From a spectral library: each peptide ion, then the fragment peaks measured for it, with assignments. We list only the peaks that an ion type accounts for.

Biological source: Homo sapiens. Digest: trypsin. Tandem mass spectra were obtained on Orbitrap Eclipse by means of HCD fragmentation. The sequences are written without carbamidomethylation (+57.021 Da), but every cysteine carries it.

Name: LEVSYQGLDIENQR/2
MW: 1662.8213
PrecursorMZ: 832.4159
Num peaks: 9
136.076 236 immonium Y
215.139 203 a2
243.133 445 b2
659.348 301 y5
774.371 354 y6
944.482 999 y8
1072.531 347 y9
1235.606 285 y10
1322.631 713 y11
Confidence in the match: confident